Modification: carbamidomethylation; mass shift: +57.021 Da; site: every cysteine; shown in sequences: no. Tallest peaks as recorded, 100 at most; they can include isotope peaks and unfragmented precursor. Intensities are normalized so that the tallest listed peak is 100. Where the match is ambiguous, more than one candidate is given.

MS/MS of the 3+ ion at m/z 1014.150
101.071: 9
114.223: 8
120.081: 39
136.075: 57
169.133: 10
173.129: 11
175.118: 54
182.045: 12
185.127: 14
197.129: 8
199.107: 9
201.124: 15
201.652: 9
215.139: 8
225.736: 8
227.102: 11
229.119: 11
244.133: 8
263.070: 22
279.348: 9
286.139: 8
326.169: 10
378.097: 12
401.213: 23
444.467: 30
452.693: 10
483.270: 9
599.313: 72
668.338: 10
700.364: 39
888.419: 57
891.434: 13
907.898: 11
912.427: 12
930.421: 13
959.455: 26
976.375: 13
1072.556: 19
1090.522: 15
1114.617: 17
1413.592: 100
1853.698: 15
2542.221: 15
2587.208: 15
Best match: DM(+15.99)DFDGLLAALATGTVDM(+15.99)VLAGMTPTPER
How sure: 90%
Also possible: none close
Chemical formula: C129H210N32O46S3 | Calculated mass: 3039.4239 Da | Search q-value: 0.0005 | From protein: ABC transporter, substrate-binding protein, family 3 (FUT82_03680, A0A0B7GX12) | Position in protein: 84-112 | Observed mass: 3039.428 Da | Order taken from the database: D1-M2, F4-V19, G22-M23, P25-T26, P27-E28
Identified fragments: 120.081 F immonium, 173.129 internal-TV-CO, 175.118 y1, 185.127 internal-LA, 199.107 internal-TP, 201.124 internal-TV, 227.102 internal-PE, 263.070 b2, 286.139 internal-DGL, 378.097 b3, 401.213 y3, 599.313 y5, 700.364 y6, 888.419 y8, 930.421 b9-CH4SO, 959.455 y9, 1072.556 y10

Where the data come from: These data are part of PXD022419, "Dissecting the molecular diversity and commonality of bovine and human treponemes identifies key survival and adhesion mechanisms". Recorded for this sample: material: cell pellet. The peptides come from proteins digested with trypsin. The data come from Q Exactive.